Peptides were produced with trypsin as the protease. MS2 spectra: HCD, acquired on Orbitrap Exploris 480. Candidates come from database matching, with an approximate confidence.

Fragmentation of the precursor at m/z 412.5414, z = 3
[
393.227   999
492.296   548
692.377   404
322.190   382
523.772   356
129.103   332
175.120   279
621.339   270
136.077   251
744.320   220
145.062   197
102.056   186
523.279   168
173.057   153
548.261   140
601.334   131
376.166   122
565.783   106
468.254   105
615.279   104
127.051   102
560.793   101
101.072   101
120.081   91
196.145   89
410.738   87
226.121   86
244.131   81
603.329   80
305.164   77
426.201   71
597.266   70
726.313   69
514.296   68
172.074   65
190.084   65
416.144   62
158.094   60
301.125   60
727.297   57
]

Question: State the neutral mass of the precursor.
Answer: 1234.602 Da, calculated as (m/z − 1.00728) × 3.

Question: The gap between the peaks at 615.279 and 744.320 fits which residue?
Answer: The residue matching the gap of 129.041 is glutamate (E), residue mass 129.043.

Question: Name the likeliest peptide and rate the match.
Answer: {"DGQDKAEVAFR": "99%"}

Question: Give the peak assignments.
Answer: [(175.120, "y1"), (322.190, "y2"), (393.227, "y3"), (492.296, "y4"), (621.339, "y5"), (692.377, "y6"), (410.738, "y7 2+"), (468.254, "y8 2+"), (560.793, "y10 2+"), (173.057, "b2"), (416.144, "b4"), (615.279, "b6"), (744.320, "b7"), (158.094, "y1-NH3"), (305.164, "y2-NH3"), (603.329, "y5-H2O"), (523.279, "y9-H2O 2+"), (523.772, "y9-NH3 2+"), (597.266, "b6-H2O"), (726.313, "b7-H2O"), (727.297, "b7-NH3"), (145.062, "a2"), (244.131, "internal-DK"), (101.072, "imm Q"), (102.056, "imm E"), (120.081, "imm F")]